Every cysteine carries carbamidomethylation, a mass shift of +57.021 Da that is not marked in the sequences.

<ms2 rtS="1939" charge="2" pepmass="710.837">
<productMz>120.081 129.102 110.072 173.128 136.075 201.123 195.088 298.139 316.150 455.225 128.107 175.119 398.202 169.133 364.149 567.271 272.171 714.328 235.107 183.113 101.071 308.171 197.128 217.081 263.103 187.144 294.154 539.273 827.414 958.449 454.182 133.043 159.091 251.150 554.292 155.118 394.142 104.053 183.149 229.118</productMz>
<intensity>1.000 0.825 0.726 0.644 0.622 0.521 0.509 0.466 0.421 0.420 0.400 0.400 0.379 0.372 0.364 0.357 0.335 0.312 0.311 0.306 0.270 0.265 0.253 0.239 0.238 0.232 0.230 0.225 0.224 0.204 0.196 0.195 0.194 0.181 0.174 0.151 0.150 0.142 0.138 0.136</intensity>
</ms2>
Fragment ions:
y3 398.20
y4 455.23
y5 554.29
y6 714.33
y7 827.41
y8 958.45
b2 201.12
b3 316.15
b2-H2O 183.11
b3-H2O 298.14
a2 173.13
internal GH 195.09
internal TD 217.08
internal DF-CO 235.11
internal HL 251.15
internal DF 263.10
internal VGH 294.15
internal GHL 308.17
internal TDF 364.15
internal DFM 394.14
immonium M 104.05
immonium H 110.07
immonium F 120.08
immonium C(cam) 133.04
Best candidate: VTDFMLCVGHLE
How sure: confident
Next best: none found
Modifications: only the fixed ones; Chemical formula: C62H97N15O19S2; Intensity explained: 63%; Bond coverage: 8 of 11; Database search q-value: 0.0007; Protein: Kallikrein-1 (KLK1, P06870); Residues: 193-204; Organism: Homo sapiens; Specificity: one end was not made by the enzyme; Stretches of unproven order: V1-T2, H10-E12

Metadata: The specimen is from Homo sapiens. The digest was prepared with trypsin. The fragmentation method was HCD, and the measurements were made on Q Exactive.